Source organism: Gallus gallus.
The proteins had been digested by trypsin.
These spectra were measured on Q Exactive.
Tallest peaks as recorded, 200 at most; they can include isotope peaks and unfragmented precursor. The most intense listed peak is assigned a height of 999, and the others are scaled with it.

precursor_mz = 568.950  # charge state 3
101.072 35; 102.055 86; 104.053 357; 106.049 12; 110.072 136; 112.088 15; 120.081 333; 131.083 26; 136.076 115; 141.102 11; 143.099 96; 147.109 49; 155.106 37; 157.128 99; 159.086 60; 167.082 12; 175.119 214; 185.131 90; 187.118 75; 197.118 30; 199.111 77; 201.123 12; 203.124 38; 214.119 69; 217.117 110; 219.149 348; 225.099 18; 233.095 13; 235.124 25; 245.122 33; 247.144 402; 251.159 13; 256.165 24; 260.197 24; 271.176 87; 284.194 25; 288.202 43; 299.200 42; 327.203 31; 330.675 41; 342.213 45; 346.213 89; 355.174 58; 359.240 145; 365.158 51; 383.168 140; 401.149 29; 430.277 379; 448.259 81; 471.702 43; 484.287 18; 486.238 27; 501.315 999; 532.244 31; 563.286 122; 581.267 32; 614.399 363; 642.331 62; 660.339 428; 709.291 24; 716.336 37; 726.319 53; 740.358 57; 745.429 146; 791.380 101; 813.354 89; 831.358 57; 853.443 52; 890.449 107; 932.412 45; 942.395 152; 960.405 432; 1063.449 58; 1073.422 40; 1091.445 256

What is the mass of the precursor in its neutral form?
1703.828 Da, found by subtracting 1.00728 from the m/z and multiplying the difference by 3.

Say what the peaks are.
mz,ion
102.055,imm E
104.053,imm M
110.072,imm H
112.088,imm R-NH3
131.083,a2
136.076,imm Y
175.119,y1
214.119,internal AAA
225.099,internal SH
251.159,y5²⁺
256.165,internal IAA
271.176,y2-NH3
288.202,y2
327.203,internal IAAA
342.213,y3-NH3
355.174,a4
359.240,y3
365.158,b4-H2O
383.168,b4
430.277,y4
471.702,b9-H2O²⁺
484.287,y5-NH3
501.315,y5
581.267,b6
614.399,y6
726.319,b7-H2O
745.429,y7
813.354,b8-H2O
831.358,b8
932.412,a9
942.395,b9-H2O
960.405,b9
1063.449,a10
1073.422,b10-H2O
1091.445,b10

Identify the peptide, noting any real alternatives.
#1 SASHPTYSEMIAAAIR - almost certain, 99%

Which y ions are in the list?
y1, y2, y3, y4, y5, y6 and y7.

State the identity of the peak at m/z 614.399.
The identity of the m/z 614.399 peak is y6: the last 6 residues (IAAAIR), charge 1+.

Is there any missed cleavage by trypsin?
No missed sites.

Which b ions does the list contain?
b4, b6, b8, b9 and b10.